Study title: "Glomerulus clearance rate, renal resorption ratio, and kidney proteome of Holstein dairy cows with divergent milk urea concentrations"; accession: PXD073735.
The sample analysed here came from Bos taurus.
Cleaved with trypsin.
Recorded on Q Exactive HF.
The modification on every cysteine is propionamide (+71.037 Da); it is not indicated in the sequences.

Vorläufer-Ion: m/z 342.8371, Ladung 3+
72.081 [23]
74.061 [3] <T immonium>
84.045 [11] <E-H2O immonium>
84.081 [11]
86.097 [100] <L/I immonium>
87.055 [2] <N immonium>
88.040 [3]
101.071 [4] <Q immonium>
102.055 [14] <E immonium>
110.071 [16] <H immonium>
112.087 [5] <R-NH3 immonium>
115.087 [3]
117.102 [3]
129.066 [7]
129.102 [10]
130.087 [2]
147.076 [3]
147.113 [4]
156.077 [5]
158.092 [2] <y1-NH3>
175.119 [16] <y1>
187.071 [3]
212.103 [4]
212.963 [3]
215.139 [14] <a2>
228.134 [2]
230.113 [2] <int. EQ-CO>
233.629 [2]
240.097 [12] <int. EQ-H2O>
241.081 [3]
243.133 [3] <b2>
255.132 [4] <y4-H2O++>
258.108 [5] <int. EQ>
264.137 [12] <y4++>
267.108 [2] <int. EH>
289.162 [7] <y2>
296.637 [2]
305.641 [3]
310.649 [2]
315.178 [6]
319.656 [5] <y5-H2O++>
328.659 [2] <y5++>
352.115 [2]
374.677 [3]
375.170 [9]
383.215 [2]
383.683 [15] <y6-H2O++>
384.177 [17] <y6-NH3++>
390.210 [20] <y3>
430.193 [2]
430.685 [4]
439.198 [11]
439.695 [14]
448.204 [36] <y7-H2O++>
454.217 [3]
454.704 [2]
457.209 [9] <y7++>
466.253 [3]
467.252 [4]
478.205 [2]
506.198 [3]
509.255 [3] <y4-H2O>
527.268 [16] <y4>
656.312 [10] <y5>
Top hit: LEQEHTNR - 99%
Molecular formula: C41H67N15O16
Precursor error: +0.4 ppm
Matched intensity: 68%
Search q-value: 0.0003
Protein match: non-specific serine/threonine protein kinase (SLK, G3X696)
Observed mass: 1025.489 Da